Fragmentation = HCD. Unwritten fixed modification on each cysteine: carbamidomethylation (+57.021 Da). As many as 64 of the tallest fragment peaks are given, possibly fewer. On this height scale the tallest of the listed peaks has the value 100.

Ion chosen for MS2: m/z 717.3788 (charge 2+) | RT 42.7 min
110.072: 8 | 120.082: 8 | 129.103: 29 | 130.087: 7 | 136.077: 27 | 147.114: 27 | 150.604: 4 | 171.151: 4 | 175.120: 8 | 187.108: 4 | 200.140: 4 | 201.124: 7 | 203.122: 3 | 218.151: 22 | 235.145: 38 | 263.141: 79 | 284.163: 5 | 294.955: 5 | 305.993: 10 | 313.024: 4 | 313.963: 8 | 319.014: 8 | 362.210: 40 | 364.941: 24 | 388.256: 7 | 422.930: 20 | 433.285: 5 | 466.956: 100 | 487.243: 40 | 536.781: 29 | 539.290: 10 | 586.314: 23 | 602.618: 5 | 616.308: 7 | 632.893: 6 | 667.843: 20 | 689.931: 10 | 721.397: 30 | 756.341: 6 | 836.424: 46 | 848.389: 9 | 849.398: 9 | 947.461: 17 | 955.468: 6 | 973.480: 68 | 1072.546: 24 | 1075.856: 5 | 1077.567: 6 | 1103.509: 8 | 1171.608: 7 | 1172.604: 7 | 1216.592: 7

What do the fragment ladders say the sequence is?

Precursor at m/z 717.3788 and 2+, hence neutral mass 1432.743 Da.

y series (read from the C-terminus; start 19.018, water plus a proton):
y1 147.114: +128.096 = K
y2 218.151: +71.037 = A
y4 388.256: +170.105 = tentatively A + V, or G + L/I, order unknown
y(n) 721.397: +333.141 = tentatively F + W, order unknown
y(n) 836.424: +115.027 = D
y(n) 973.480: +137.056 = H
y(n) 1072.546: +99.066 = V
y(n) 1171.608: +99.062 = V
Delta mass, final y ion to intact peptide (MH+): 262.14 = tentatively V + Y, order unknown

With a proton (1.007) as the starting point, the b ladder from the N-terminus reads:
b2 263.141: +262.134 = tentatively V + Y, order unknown
b3 362.210: +99.069 = V
b(n) 1103.509: +741.299 = unidentified residues
b(n) 1216.592: +113.083 = L/I
Last b ion to MH+ minus water: 199.15 = tentatively A + K, order unknown

Given the precursor mass, the b ion at 1103.509 and the y ion at 388.256 break bonds that are 57.01 apart: G

That gives [262.134 Da]VVHD[333.141 Da]GLAK; these steps do not settle the rest. Read L as L or I.

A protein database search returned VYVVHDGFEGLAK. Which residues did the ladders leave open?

VY accounts for the 262.134 gap (calc. 262.132).
GFE accounts for the 333.141 gap (calc. 333.132).
Its calculated mass is 1432.735 Da, and the precursor gives 1432.743.

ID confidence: secure, 99%
Peak assignments: 263.14: b2 | 973.48: y9 | 836.42: y8 | 487.24: y9++ | 362.21: b3 | 235.15: a2 | 721.40: y7 | 129.10: y1-H2O | 536.78: y10++ | 136.08: Y immonium | 147.11: y1 | 1072.55: y10 | 586.31: y11++ | 218.15: y2 | 667.84: y12++ | 110.07: H immonium | 120.08: F immonium | 1103.51: b10 | 1172.60: y11 isotope | 130.09: y1-NH3 | 1171.61: y11 | 201.12: y2-NH3 | 1216.59: b11 | 388.26: y4 | 955.47: y9-H2O | 200.14: y2-H2O